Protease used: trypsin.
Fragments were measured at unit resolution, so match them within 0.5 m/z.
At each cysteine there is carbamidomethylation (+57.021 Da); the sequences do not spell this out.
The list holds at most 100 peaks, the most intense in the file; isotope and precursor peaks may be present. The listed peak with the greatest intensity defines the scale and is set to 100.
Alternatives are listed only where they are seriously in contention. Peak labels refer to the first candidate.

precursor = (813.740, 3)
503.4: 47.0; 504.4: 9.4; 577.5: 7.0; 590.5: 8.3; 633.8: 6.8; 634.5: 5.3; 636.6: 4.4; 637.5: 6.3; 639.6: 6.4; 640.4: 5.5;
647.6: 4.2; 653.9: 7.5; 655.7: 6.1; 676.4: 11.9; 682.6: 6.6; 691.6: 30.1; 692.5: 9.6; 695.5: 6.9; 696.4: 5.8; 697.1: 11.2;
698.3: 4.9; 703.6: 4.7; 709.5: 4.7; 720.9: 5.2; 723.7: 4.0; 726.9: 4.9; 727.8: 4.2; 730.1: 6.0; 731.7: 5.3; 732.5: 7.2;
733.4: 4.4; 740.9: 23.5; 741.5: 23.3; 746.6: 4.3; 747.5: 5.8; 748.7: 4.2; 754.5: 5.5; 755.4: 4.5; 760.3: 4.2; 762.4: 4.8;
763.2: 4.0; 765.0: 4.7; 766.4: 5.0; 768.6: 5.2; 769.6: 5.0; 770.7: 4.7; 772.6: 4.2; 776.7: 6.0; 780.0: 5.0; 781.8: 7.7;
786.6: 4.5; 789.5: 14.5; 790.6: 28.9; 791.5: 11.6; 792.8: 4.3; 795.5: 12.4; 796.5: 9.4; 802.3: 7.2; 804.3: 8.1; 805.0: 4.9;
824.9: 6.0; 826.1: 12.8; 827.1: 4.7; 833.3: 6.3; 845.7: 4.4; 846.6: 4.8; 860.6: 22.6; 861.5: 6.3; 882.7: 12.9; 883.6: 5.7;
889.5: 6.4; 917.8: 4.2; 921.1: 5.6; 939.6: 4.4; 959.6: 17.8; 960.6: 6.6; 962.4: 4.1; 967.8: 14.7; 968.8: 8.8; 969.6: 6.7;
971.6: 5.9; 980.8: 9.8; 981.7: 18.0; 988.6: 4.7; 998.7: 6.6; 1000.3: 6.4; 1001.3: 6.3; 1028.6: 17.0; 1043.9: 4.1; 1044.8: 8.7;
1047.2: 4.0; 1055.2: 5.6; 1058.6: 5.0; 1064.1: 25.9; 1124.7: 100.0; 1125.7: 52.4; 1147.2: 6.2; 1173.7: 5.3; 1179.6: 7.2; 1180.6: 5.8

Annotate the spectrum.
b11 2+ = 691.6; b13 2+ = 790.6; b12 2+ = 740.9; y9 = 860.6; y10 = 959.6; y8 = 789.5; b15 2+ = 882.7; b14 2+ = 826.1; y7 = 676.4; y10 isotope = 960.6; y9 isotope = 861.5; y12 = 1173.7; y11 = 1058.6

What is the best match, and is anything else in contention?
CWHGRQNTLLDVVAINDSGGVK
Assignment confidence: 99%

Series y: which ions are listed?
y7, y8, y9, y10, y11 and y12.

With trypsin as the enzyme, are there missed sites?
Yes, 1; the enzyme did not cut after R5.